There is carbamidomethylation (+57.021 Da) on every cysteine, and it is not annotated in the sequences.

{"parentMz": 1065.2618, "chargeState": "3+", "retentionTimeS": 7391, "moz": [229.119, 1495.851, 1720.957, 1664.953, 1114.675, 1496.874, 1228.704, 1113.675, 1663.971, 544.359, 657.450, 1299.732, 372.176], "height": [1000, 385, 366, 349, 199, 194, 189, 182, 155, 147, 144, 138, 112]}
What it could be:
1. VEVGGIGTLEEILYGPAPVADGTANLIGALRK (confidence 90%)
Modifications: none | Chemical formula: C143H237N37O45 | Matched intensity: 85% | Order not fixed by the main ion series: V1-E2, V3-Y14, P16-A17, P18-V19, G22-L26, G28-K32
Fragment assignments: y5 (544.359); y6 (657.450); y11 (1113.675); y12 (1228.704); y13 (1299.732); y15 (1495.851); y17 (1663.971); y18 (1720.957); b2 (229.119); int(LEE) (372.176); y11 isotope (1114.675)

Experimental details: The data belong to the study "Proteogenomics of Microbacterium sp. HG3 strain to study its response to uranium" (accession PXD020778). Sample organism: Microbacterium sp. Sample conditions: strain: HG3. Proteins were subjected to digestion with trypsin. For these measurements the instrument was Q Exactive HF.